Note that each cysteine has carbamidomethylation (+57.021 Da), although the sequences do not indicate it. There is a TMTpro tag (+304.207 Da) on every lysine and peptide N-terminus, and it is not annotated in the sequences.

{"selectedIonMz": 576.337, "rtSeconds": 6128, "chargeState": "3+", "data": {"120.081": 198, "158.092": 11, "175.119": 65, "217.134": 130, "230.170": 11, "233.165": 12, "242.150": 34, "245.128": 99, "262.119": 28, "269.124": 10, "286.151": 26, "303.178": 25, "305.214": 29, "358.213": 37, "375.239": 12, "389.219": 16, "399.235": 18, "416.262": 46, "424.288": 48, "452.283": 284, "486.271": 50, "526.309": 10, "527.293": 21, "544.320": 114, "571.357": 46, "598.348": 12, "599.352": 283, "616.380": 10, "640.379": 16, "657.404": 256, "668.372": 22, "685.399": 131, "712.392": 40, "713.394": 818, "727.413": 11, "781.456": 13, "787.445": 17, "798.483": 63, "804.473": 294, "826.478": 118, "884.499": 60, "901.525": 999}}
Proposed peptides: {"FFNIPFLQLQR": "very strong, 99%"}
Modifications: only the fixed ones; Formula: C78[13C]7H128N18[15N]2O18; Share of listed intensity explained: 97%; Backbone bonds with an ion: 10 of 10; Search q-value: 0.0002; Protein match: Rab-like protein 6 (Rabl6, A6JT87); Residues: 226-236; Protein's organism: Rattus norvegicus
Interpreted peaks:
120.081  imm F
158.092  y1-NH3
175.119  y1
217.134  internal PF-CO
242.150  internal LQ
245.128  internal PF
262.119  internal FN
286.151  y2-NH3
303.178  y2
305.214  cleaved tag
358.213  internal IPF
389.219  internal FLQ
399.235  y3-NH3
416.262  y3
424.288  a1
452.283  b1
486.271  internal PFLQ
526.309  y4-H2O
527.293  y4-NH3
544.320  y4
571.357  a2
599.352  b2
640.379  y5-NH3
657.404  y5
685.399  a3
713.394  b3
727.413  internal PFLQLQ
787.445  y6-NH3
798.483  a4
804.473  y6
826.478  b4
884.499  y7-NH3
901.525  y7

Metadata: The sample was taken from Rattus norvegicus. Conditions of this sample: material: hippocampus; time: young adult (8 weeks old at start); tmt mix: ethanol gavage and water gavage rats; fraction: 10. Protein cleavage by trypsin. Which instrument? Q Exactive HF.